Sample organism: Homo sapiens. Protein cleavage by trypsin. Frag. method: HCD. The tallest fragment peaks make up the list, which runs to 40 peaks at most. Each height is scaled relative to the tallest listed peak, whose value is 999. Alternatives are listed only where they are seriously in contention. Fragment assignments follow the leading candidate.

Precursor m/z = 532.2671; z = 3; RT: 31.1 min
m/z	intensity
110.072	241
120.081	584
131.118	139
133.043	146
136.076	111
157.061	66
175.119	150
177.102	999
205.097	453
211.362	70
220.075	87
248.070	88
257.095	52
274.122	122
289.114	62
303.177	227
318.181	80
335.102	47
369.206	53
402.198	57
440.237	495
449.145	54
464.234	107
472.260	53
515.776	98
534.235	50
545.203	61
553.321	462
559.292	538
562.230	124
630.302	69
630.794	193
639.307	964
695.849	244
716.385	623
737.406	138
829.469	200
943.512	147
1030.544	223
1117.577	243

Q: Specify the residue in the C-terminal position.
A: Arginine (R).

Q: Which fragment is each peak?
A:
175.119	y(1)
303.177	y(2)
440.237	y(3)
553.321	y(4)
716.385	y(5)
829.469	y(6)
943.512	y(7)
472.260	y(7)++
1030.544	y(8)
515.776	y(8)++
1117.577	y(9)
559.292	y(9)++
639.307	y(10)++
695.849	y(11)++
464.234	y(11)+++
205.097	b(2)
318.181	b(3)
630.302	y(10)-H2O++
630.794	y(10)-NH3++
177.102	a(2)
220.075	internal C(cam)S-CO
248.070	internal C(cam)S
274.122	internal IC(cam)
289.114	internal SSN
335.102	internal C(cam)SS
402.198	internal SSNL
449.145	internal C(cam)SSN
110.072	imm H
120.081	imm F
133.043	imm C(cam)
136.076	imm Y

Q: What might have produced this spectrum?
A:
- GFIC(cam)SSNLYIHQR, 99%